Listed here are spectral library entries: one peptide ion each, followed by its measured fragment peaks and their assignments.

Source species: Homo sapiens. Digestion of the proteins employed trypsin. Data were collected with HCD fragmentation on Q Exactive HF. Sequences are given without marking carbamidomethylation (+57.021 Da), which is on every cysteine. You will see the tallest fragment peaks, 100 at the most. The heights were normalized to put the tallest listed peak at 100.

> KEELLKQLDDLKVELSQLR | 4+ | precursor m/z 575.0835
175.119|15.1 y1;195.113|10.9;197.129|9.8;197.164|7.0;201.123|11.1 LS internal
213.124|5.4;214.154|4.5 QL-CO internal;215.139|4.7 EL-CO internal;225.124|4.0 EL-H2O internal;229.118|11.1 LD internal
240.134|9.7 b2-H2O;241.118|6.1 b2-NH3;242.149|3.6 QL internal;242.186|15.5 LK internal;243.133|6.3 EL internal
258.143|6.7 b2;259.093|5.9 EE internal;288.203|9.1 y2;302.925|4.1;302.967|12.4
344.146|13.8 LDD internal;369.175|5.3 b3-H2O;370.160|8.7 b3-NH3;371.229|5.8 b6^2+;372.177|8.7 EEL internal
379.741|3.7;387.187|4.8 b3;416.263|9.8 y3;417.739|4.5;426.253|6.1 b7-H2O^2+
426.747|11.6 b7-NH3^2+;429.234|3.8 VELS internal;435.257|8.1 b7^2+;454.192|4.0;455.177|4.1
483.235|10.5;485.270|7.8 KQLD internal;486.264|4.2 y4-NH3;486.797|18.4 y8^2+;500.271|10.7 b4
503.294|61.6 y4;512.629|5.8;513.621|7.7;513.956|8.7;518.299|3.6 b13^3+
540.801|4.3 b9-NH3^2+;543.337|34.6 y9^2+;549.311|5.7 b9^2+;561.318|3.7 b14^3+;562.325|6.2 y14^3+
566.569|11.6;566.819|6.2;570.827|34.5 precursor-NH3^4+;571.077|43.4 precursor-NH3^4+ M+1;585.368|10.3
595.348|3.7 b5-H2O;596.327|10.2 b5-NH3;598.308|10.9 b10-NH3^2+;599.342|4.0;600.301|5.7
600.852|11.3 y10^2+;606.825|18.3 b10^2+;613.357|30.9 b5;616.378|72.8 y5;630.379|4.3
649.370|9.0;654.854|4.4 b11-NH3^2+;658.364|22.1 y11^2+;663.369|8.3 b11^2+;675.058|3.7
680.725|5.3 y17^3+;681.062|11.1 y17^3+ M+1;684.389|4.0;696.361|4.4;705.894|4.2 y12-H2O^2+
706.418|5.0;713.384|11.9;714.906|43.1 y12^2+;717.737|5.1;718.402|9.9
723.402|4.3;723.746|16.8 y18^3+;727.413|20.8 b12^2+;741.451|19.0 b6;742.441|7.0
745.421|100.0 y6;769.927|12.0 y13-H2O^2+;770.427|22.5 y13-NH3^2+;771.416|7.1;778.935|19.0 y13^2+
795.430|4.1;813.439|4.2;826.467|7.6;842.986|12.3 y14^2+;844.490|95.5 y7
899.529|4.9 y15^2+;972.581|13.5 y8;1000.550|4.6;1084.558|5.2;1325.723|6.0 b11
Confidence: 99%

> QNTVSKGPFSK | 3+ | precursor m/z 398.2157
84.045|30.6 immonium Q-NH3;84.082|38.6 immonium K-NH3;86.097|53.9;86.668|2.7;87.056|4.4 immonium N
96.302|3.0;100.800|3.3;101.071|14.0 a1;110.072|7.5;120.081|8.8 immonium F
123.988|3.2;127.087|10.0;129.103|100.0 y1-H2O;130.087|14.9 y1-NH3;136.076|39.1
141.102|4.2;147.113|16.8 y1;155.082|9.7;159.092|3.2;171.113|3.8
173.128|26.1;175.119|10.9;181.061|10.3;187.144|5.4;197.105|3.8
198.087|9.6;198.123|5.7;199.111|9.6;201.123|3.8;209.055|5.2
210.025|9.9;212.020|9.0;216.097|6.5;216.135|23.5 y2-H2O;217.248|19.3
221.127|3.5;225.098|5.5 b2-H2O;226.082|8.8 b2-NH3;234.146|24.6 y2;239.635|11.8 y4^2+
249.097|4.3;249.160|27.7;259.154|7.5;268.148|4.5 y5^2+;274.187|11.5
281.125|6.4;302.940|11.3;302.981|5.0;309.118|8.3;317.515|3.6 y9^3+
323.681|6.5 y6-NH3^2+;326.146|7.2 b3-H2O;327.128|12.9 b3-NH3;332.194|8.2 y6^2+;333.412|2.8
337.146|4.7;340.671|3.4;350.186|3.1;362.187|3.1;363.167|4.1
367.202|3.7 y7-NH3^2+;369.198|4.0;375.711|34.0 y7^2+;380.194|8.3;381.170|15.5
386.536|3.5;386.866|5.8;389.180|6.0 GPFS internal;392.212|18.3 precursor-H2O^3+;403.229|5.2
407.197|3.6;425.247|7.3 y8^2+;475.767|6.2 y9^2+;478.267|15.2 y4;494.234|6.9
500.249|6.2;501.245|3.7;512.241|3.7 b5-H2O;517.275|45.0 y5-H2O;523.783|3.3 y10-H2O^2+
535.202|3.4;535.289|54.5 y5;588.303|4.7;622.316|4.5;663.379|6.2 y6
680.337|24.3;750.416|28.2 y7
Confidence: 99%